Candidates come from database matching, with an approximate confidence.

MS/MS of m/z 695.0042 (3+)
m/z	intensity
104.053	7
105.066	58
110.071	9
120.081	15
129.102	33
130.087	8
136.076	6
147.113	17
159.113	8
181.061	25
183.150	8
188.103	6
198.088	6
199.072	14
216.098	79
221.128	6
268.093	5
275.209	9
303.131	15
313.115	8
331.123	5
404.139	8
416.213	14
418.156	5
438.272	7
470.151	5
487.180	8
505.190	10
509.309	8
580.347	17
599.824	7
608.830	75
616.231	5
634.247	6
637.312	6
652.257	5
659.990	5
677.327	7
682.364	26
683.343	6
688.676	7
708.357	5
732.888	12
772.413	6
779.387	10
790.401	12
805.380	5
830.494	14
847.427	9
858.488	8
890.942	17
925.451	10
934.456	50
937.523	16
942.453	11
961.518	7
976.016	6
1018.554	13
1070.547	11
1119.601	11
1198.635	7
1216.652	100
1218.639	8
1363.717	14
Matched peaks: immonium M at 104.053 | immonium H at 110.071 | immonium F at 120.081 | y1-H2O at 129.102 | y1-NH3 at 130.087 | immonium Y at 136.076 | y1 at 147.113 | a2 at 188.103 | b2-H2O at 198.088 | b2-NH3 at 199.072 | b2 at 216.098 | y2 at 275.209 | b3 at 303.131 | int. NDT-H2O at 313.115 | int. NDT at 331.123 | int. SSND at 404.139 | int. SNDT at 418.156 | y3 at 438.272 | b5-NH3 at 487.180 | y4 at 509.309 | y5 at 580.347 | y11-H2O++ at 599.824 | y11++ at 608.830 | int. PTGMHI at 637.312 | y12++ at 682.364 | y13++ at 732.888 | y14++ at 790.401 | y7 at 830.494 | y15++ at 847.427 | y16++ at 890.942 | y17-H2O++ at 925.451 | y17++ at 934.456 | y9 at 1018.554 | y10 at 1119.601 | y11-H2O at 1198.635 | y11 at 1216.652 | y12 at 1363.717
Proposed peptide: SQSSNDTFPTGMHIAAYKK (confidence 0.99)
Modified residues: none
Chemical formula: C90H139N25O30S
Calculated monoisotopic mass: 2081.9840 Da
Share of listed intensity explained: 71%
From protein: Fumarate hydratase class II (fumC, F0RAG1)
Protein's organism: Cellulophaga lytica
Precursor neutral mass: 2081.991 Da

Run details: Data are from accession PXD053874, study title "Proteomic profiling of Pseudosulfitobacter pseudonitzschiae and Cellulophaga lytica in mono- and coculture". The study's record names Cellulophaga lytica and Pseudosulfitobacter pseudonitzschiae. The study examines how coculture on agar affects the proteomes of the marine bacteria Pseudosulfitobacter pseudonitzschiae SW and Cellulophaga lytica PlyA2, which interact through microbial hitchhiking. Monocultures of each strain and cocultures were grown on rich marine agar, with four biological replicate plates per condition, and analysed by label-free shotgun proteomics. Sample conditions: material: cells from agar colonies; medium: RMAR agar (1.2% agar). The digest was prepared with trypsin. The mass spectrometer used was Orbitrap Exploris 480, with HCD as the fragmentation method.